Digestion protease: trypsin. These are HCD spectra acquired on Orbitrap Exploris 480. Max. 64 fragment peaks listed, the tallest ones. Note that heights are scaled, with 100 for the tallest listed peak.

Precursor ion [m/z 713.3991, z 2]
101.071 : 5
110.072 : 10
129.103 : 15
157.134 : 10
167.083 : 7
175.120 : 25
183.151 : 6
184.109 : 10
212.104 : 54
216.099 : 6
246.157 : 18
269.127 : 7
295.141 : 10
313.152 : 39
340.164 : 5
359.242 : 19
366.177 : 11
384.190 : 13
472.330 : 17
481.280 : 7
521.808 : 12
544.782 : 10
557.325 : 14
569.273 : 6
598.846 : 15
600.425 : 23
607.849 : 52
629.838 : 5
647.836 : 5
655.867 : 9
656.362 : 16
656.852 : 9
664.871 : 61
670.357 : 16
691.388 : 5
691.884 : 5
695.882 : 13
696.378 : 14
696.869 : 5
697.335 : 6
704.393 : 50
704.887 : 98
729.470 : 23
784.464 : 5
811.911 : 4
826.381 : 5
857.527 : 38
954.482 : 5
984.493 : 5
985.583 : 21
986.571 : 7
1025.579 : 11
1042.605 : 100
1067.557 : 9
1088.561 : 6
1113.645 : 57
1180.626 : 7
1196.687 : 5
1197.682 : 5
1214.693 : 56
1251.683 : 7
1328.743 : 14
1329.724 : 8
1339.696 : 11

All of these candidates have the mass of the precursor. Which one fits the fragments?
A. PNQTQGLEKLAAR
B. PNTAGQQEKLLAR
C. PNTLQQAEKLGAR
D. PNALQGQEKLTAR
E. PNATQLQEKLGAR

The peptide is PNTAGQQEKLLAR (B). Count the b and y ions that match: 13 for A, 26 for B, 12 for C, 9 for D and 12 for E.

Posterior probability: 99%
Fragment ions: 175.120 -> y1 | 246.157 -> y2 | 359.242 -> y3 | 472.330 -> y4 | 600.425 -> y5 | 729.470 -> y6 | 857.527 -> y7 | 985.583 -> y8 | 1042.605 -> y9 | 521.808 -> y9++ | 1113.645 -> y10 | 557.325 -> y10++ | 1214.693 -> y11 | 607.849 -> y11++ | 1328.743 -> y12 | 664.871 -> y12++ | 212.104 -> b2 | 313.152 -> b3 | 384.190 -> b4 | 569.273 -> b6 | 697.335 -> b7 | 826.381 -> b8 | 954.482 -> b9 | 1067.557 -> b10 | 1180.626 -> b11 | 1251.683 -> b12 | 1025.579 -> y9-NH3 | 1196.687 -> y11-H2O | 598.846 -> y11-H2O++ | 655.867 -> y12-H2O++ | 656.362 -> y12-NH3++ | 295.141 -> b3-H2O | 366.177 -> b4-H2O | 184.109 -> a2 | 704.393 -> prec-H2O++ | 704.887 -> prec-NH3++ | 216.099 -> internal-NT | 101.071 -> imm. Q | 1197.682 -> y11-H2O 13C